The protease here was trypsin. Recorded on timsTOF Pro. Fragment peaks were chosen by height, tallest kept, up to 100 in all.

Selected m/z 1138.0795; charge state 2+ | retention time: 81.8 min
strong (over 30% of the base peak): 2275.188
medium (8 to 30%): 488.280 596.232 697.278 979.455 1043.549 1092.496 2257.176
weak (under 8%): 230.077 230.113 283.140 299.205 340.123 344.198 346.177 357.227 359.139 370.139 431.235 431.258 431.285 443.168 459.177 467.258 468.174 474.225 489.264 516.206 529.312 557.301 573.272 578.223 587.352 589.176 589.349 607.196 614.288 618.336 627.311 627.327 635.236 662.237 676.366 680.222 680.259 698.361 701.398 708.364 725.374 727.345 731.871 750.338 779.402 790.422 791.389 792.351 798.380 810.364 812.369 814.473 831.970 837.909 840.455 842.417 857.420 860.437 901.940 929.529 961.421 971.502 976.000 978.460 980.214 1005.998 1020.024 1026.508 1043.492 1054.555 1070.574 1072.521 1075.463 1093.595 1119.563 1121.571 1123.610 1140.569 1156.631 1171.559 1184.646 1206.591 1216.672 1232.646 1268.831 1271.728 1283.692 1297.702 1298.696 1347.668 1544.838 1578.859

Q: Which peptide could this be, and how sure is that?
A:
  VFPIPTNAMVLNPALTQNDGY, probability 99%

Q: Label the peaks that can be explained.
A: 468.174 -> y4 | 596.232 -> y5 | 697.278 -> y6 | 810.364 -> y7 | 978.460 -> y9 | 1092.496 -> y10 | 344.198 -> b3 | 840.455 -> b8 | 971.502 -> b9 | 1070.574 -> b10 | 1297.702 -> b12 | 1578.859 -> b15 | 578.223 -> y5-18 | 680.259 -> y6-17 | 792.351 -> y7-18 | 961.421 -> y9-17 | 1075.463 -> y10-17 | 283.140 -> internal-NPA | 1298.696 -> b12 M+1
Probably mixed in: VAGVTESSFQLIDNINVGGQVK/2 at m/z 1138.10, with 488.280 -> y5 | 587.352 -> y6 | 701.398 -> y7 | 1043.549 -> y10 | 1119.563 -> b11 | 1156.631 -> y11 | 1544.838 -> y14